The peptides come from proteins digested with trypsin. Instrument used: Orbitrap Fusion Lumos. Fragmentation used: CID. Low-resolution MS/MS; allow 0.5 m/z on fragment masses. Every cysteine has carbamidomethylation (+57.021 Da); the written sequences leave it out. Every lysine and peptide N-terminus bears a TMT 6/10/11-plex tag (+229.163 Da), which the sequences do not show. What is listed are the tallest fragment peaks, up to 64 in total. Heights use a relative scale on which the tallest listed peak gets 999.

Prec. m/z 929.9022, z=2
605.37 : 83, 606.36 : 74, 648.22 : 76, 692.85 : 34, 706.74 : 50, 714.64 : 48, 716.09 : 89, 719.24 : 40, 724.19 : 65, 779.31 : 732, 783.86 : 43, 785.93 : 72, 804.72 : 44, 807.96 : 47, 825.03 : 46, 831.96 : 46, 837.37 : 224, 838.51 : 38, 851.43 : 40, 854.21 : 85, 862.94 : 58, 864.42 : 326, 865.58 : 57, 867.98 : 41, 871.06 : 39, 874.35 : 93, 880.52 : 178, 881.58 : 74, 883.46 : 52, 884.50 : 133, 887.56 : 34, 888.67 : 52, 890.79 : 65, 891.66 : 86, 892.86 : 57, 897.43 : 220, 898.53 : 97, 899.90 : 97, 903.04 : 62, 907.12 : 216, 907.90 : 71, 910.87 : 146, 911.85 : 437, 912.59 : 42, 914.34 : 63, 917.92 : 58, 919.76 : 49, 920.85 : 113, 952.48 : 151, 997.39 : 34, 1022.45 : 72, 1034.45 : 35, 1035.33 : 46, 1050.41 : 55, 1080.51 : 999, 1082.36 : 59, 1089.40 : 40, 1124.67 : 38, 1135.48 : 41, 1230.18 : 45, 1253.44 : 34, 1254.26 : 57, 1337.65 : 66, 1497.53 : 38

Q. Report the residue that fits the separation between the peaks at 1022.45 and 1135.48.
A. The residue matching the gap of 113.03 is leucine or isoleucine (L/I), residue mass 113.08.

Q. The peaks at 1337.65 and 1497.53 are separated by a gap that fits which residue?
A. It works out to 159.88, which fits cysteine (C) with carbamidomethylation (residue mass 160.03).

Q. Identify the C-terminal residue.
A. Residue: leucine or isoleucine (L/I).

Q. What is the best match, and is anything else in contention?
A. TDDYLDQPCCETI
Confidence: high, 99%

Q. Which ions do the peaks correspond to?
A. y(6) = 779.31 | y(8) = 1022.45 | y(9) = 1135.48 | b(5) = 837.37 | b(6) = 952.48 | b(7) = 1080.51 | b(9) = 1337.65 | b(10) = 1497.53 | precursor-H2O 2+ = 920.85 | b(5) M+1 = 838.51

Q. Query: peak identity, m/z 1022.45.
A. That's y(8) at m/z 1022.45, in other words the last 8 residues (DQPCCETI), charge 1+.

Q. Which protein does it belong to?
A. Rab GDP dissociation inhibitor beta (Gdi2, P50399), residues 194 to 206.